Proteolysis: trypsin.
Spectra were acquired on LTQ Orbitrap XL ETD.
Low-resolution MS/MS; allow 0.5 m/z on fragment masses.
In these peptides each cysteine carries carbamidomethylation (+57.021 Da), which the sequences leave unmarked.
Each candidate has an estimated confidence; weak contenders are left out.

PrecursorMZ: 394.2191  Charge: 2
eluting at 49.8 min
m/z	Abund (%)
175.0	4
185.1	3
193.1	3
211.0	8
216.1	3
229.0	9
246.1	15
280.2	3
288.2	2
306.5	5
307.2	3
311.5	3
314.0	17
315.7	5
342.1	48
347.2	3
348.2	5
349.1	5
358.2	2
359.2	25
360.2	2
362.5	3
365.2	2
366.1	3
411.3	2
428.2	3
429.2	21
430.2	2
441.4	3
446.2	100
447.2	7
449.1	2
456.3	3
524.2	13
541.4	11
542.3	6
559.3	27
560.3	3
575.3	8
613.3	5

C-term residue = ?
The residue is arginine (R).

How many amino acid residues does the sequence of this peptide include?
Residues: 7.

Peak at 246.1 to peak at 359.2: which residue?
The gap is 113.1, which matches leucine or isoleucine (L/I), residue mass 113.1.

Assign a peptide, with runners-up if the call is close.
[Formyl]-EALSLAR (90%)

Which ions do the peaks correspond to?
y1	175.0
b2-H2O	211.0
b2	229.0
y2	246.1
a3	314.0
b3	342.1
y3	359.2
y3 M+1	360.2
b4-H2O	411.3
y4-H2O	428.2
b4	429.2
b4 M+1	430.2
y4	446.2
y4 M+1	447.2
b5-H2O	524.2
y5-H2O	541.4
y5	559.3
y5 M+1	560.3

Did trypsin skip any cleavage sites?
None present.

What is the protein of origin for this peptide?
Uncharacterized protein (C4B63_20g45, A0A2V2VKB0), residues 140 to 146 (shared; other genes: 19).